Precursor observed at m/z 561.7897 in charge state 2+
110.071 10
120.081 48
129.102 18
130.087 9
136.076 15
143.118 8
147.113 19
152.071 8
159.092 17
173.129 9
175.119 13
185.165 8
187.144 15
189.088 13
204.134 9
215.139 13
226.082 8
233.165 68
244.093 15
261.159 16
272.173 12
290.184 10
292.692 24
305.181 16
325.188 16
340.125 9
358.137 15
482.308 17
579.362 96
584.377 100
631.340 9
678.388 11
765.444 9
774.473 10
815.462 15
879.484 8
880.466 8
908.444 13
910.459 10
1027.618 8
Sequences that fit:
* ENNWPPLPR (firm)
Molecular formula: C51H75N15O14; Precursor error: +2.7 ppm; Bonds covered: 6 of 8; Protein: Secretory carrier-associated membrane protein (scamp2, A0A8D3C4K1); Neutral mass: 1121.565 Da; Residues the ladder does not order: E1-N2, P6-L7
Annotation: imm(W) = 159.09, y1 = 175.12, b2-H2O = 226.08, b2 = 244.09, y2 = 272.17, y5++ = 290.18, b3-H2O = 340.13, b3 = 358.14, y4 = 482.31, y5 = 579.36, y6 = 765.44, y7 = 879.48

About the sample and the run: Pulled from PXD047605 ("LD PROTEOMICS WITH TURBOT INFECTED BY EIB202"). Sample from Scophthalmus maximus. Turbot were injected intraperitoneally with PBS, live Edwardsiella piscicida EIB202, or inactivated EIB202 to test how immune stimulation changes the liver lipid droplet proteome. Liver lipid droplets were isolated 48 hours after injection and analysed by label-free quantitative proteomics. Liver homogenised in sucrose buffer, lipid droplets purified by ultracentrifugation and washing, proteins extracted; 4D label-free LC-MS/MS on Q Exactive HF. The sample: material: liver lipid droplets; time: 48 hours post-injection; treatment: PBS injection (control). Proteolytic enzyme: trypsin. Which instrument and fragmentation? Q Exactive HF and HCD.